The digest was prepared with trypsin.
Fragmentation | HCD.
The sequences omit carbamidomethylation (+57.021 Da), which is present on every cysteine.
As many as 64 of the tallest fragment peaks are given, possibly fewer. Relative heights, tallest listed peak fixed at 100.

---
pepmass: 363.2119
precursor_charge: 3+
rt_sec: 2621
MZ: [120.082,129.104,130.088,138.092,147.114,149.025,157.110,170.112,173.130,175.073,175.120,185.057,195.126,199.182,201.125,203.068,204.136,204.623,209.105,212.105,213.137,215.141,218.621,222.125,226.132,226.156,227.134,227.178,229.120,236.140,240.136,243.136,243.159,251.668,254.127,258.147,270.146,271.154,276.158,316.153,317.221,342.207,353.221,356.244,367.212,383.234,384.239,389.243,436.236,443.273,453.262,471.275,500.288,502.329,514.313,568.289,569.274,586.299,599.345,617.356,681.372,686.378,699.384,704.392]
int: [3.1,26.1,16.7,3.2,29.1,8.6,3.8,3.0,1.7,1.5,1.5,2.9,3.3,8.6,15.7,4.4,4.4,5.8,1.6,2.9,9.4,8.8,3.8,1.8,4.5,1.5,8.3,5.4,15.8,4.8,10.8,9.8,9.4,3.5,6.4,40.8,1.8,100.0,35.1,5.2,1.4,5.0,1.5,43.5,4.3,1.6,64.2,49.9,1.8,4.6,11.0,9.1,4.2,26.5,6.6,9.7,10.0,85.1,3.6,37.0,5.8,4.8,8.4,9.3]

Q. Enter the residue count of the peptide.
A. 9 residues long.

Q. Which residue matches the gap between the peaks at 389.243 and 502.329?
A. The residue mass of leucine or isoleucine (L/I) is 113.084, which matches the gap of 113.086.

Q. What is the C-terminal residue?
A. Lysine, written K.

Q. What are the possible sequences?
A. RNLSDLLEK
Certainty: 0.99

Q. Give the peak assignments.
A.
ion	m/z
y1-H2O	129.104
y1-NH3	130.088
y1	147.114
LS-CO internal	173.130
SD-CO internal	175.073
SD-H2O internal	185.057
y3^2+	195.126
LL-CO internal	199.182
LS internal	201.125
SD internal	203.068
LE-CO internal	215.141
b4-H2O^2+	227.134
LL internal	227.178
DL internal	229.120
b4^2+	236.140
LE internal	243.136
a2	243.159
y4^2+	251.668
b2-NH3	254.127
y2-H2O	258.147
b2	271.154
y2	276.158
LSD internal	316.153
DLL internal	342.207
a3	356.244
b3-NH3	367.212
b3	384.239
y3	389.243
b4-H2O	453.262
b4	471.275
y4	502.329
b5-H2O	568.289
b5-NH3	569.274
b5	586.299
y5-H2O	599.345
y5	617.356
b6-H2O	681.372
y6-H2O	686.378
b6	699.384
y6	704.392

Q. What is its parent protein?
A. Protein O-glucosyltransferase 3 (POGLUT3, Q7Z4H8), residues 418 to 426.

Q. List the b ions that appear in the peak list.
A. b2, b3, b4, b5 and b6.